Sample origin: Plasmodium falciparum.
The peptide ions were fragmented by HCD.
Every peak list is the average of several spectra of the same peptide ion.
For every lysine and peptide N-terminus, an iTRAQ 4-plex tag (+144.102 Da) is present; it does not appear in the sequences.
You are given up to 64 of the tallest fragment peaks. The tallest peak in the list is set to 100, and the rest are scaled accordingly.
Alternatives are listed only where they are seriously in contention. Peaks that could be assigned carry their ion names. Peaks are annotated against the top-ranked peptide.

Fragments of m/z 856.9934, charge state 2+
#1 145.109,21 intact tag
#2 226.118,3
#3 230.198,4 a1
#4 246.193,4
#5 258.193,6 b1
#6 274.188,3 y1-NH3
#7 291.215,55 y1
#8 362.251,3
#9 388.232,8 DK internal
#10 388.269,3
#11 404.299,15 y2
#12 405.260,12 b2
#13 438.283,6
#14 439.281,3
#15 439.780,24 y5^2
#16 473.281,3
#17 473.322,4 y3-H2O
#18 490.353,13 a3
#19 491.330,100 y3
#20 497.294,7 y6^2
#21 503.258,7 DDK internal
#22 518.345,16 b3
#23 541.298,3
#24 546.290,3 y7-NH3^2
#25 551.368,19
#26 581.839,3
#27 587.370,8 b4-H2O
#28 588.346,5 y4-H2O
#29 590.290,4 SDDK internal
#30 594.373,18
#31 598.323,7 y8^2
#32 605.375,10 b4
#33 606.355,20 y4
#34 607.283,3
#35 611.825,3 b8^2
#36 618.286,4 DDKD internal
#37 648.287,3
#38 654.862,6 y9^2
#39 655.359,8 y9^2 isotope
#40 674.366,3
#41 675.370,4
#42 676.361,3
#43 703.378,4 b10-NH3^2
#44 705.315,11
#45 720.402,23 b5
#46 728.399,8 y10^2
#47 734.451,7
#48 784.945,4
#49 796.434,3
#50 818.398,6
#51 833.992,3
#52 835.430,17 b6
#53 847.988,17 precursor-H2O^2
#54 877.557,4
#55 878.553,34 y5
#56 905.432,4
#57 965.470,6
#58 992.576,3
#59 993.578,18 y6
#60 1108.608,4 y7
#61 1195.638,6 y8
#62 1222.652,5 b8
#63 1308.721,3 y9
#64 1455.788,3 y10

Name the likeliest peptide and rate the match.
- IFISDDKDSLK	0.99

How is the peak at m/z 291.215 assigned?
Ion: y1. m/z: 291.215. Corresponds to the last residue (K), charge 1+.

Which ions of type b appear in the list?
b1, b2, b3, b4, b5, b6 and b8.

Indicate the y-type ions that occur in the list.
y1, y2, y3, y4, y5, y6, y7, y8, y9 and y10.